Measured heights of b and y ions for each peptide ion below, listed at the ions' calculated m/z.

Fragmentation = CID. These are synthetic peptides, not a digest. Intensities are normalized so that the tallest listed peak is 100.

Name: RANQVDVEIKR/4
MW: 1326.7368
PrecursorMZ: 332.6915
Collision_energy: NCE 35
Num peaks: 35
101.7428 1 y2+++
139.4375 1 y3+++
152.1106 1 y2++
171.5979 1 b3++
175.1190 1 y1
208.6526 1 y3++
215.4745 1 y5+++
228.1455 2 b2
235.6271 5 b4++
253.8168 6 y6+++
273.1739 1 y4++
285.1613 11 b5++
286.8396 2 y7+++
303.2139 1 y2
322.7081 5 y5++
342.1884 3 b3
367.5401 1 y9+++
380.2216 100 y6++
385.2156 1 b10+++
391.2192 1 y10+++
392.2090 1 b7++
416.2980 1 y3
429.7558 28 y7++
456.7303 1 b8++
470.2470 12 b4
493.7851 1 y8++
513.2723 1 b9++
545.3406 1 y4
569.3154 1 b5
577.3198 1 b10++
586.3251 1 y10++
644.4090 1 y5
684.3423 1 b6
759.4359 1 y6
783.4108 1 b7

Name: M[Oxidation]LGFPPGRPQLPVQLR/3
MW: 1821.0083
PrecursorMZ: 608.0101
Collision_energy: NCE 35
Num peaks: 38
175.1190 1 y1
258.1686 1 y4++
261.1267 5 b2
288.2030 1 y2
306.6950 1 y5++
318.1482 5 b3
363.2371 1 y6++
416.2616 1 y3
427.2664 1 y7++
436.7260 1 b8++
465.2166 11 b4
475.7927 1 y8++
485.2524 1 b9++
515.3300 1 y4
549.2817 1 b10++
553.8433 1 y9++
562.2694 1 b5
582.3540 1 y10++
605.8237 1 b11++
612.3828 1 y5
630.8804 4 y11++
654.3501 1 b12++
659.3221 1 b6
679.4068 100 y12++
716.3436 1 b7
725.4669 1 y6
752.9410 11 y13++
767.9136 1 b14++
781.4517 18 y14++
824.4556 1 b15++
837.9938 1 y15++
853.5254 1 y7
872.4447 1 b8
950.5782 1 y8
969.4975 1 b9
1097.5560 1 b10
1106.6793 1 y9
1210.6401 1 b11

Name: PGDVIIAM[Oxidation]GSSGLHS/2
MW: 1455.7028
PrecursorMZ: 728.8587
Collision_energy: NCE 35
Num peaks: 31
243.1088 6 y2
270.1085 37 b3
356.1928 1 y3
369.1768 33 b4
396.1713 1 y8++
413.2143 6 y4
431.6898 1 y9++
482.2609 47 b5
488.2318 1 y10++
500.2463 11 y5
587.2784 8 y6
594.3081 2 y12++
595.3450 36 b6
644.2998 43 y7
666.3821 19 b7
676.3373 55 b14++
680.3323 1 y14++
791.3352 37 y8
813.4175 15 b8
862.3723 99 y9
870.4390 8 b9
957.4710 15 b10
975.4564 100 y10
1044.5031 5 b11
1088.5405 41 y11
1101.5245 2 b12
1187.6089 7 y12
1214.6085 14 b13
1302.6359 2 y13
1351.6675 1 b14
1359.6573 2 y14

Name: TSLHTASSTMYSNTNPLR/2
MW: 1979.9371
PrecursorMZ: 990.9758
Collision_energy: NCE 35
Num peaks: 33
385.2558 7 y3
439.2299 15 b4
499.2987 6 y4
509.2371 17 b10++
540.2776 15 b5
598.7900 26 y10++
600.3464 14 y5
611.3148 22 b6
634.2848 1 b12++
642.3061 2 y11++
685.8221 99 y12++
698.3468 10 b7
714.3893 29 y6
771.8645 12 y14++
785.3788 20 b8
798.8516 7 b15++
801.4213 39 y7
840.3939 45 y15++
847.3779 13 b16++
886.4265 53 b9
896.9360 19 y16++
964.4847 85 y8
1017.4670 13 b10
1095.5251 32 y9
1180.5303 21 b11
1196.5729 20 y10
1283.6049 75 y11
1370.6368 100 y12
1441.6740 76 y13
1482.6530 4 b14
1542.7217 61 y14
1596.6959 13 b15
1806.8326 11 b17

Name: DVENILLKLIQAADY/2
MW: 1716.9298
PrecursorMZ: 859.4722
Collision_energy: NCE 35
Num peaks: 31
297.1081 10 y2
368.1452 9 y3
439.1823 26 y4
458.1881 4 b4
463.2713 1 b8++
519.8134 1 b9++
567.2409 47 y5
571.2722 10 b5
574.3397 1 y10++
576.3553 8 b10++
640.3846 16 b11++
675.9032 55 b12++
680.3250 15 y6
684.3563 12 b6
711.4218 100 b13++
752.4245 2 y13++
768.9352 58 b14++
793.4091 10 y7
797.4404 19 b7
921.5040 17 y8
925.5353 6 b8
1034.5880 8 y9
1038.6194 18 b9
1147.6721 9 y10
1151.7035 80 b10
1260.7562 1 y11
1279.7620 59 b11
1350.7991 16 b12
1374.7991 1 y12
1421.8362 6 b13
1503.8417 1 y13

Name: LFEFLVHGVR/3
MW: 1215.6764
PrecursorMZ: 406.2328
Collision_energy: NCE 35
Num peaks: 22
166.1080 1 y3++
175.1190 1 y1
234.6375 4 y4++
261.1598 15 b2
274.1874 1 y2
284.1717 2 y5++
331.2088 2 y3
340.7137 2 y6++
390.2024 4 b3
414.2480 9 y7++
443.7447 1 b7++
468.2677 2 y4
472.2554 1 b8++
478.7693 100 y8++
521.7897 1 b9++
537.2708 1 b4
552.3035 37 y9++
567.3362 1 y5
650.3548 1 b5
680.4202 1 y6
749.4232 1 b6
827.4886 1 y7

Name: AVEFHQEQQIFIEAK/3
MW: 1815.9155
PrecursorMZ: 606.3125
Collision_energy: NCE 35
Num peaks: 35
171.1128 1 b2
218.1499 4 y2
300.1554 2 b3
304.1761 1 y5++
347.1925 4 y3
360.7182 3 y6++
421.1956 1 b7++
424.7475 2 y7++
447.2238 1 b4
460.2766 9 y4
485.2249 13 b8++
488.7767 2 y8++
549.2542 47 b9++
553.2980 1 y9++
584.2827 2 b5
607.3450 1 y5
617.3273 1 y10++
679.3304 10 b11++
685.8568 4 y11++
712.3413 1 b6
720.4291 17 y6
735.8724 4 b12++
759.3910 13 y12++
800.3937 6 b13++
823.9123 100 y13++
835.9123 2 b14++
841.3839 4 b7
848.4876 11 y7
873.4465 1 y14++
969.4424 3 b8
976.5462 1 y8
1097.5011 4 b9
1105.5887 1 y9
1210.5851 1 b10
1233.6473 1 y10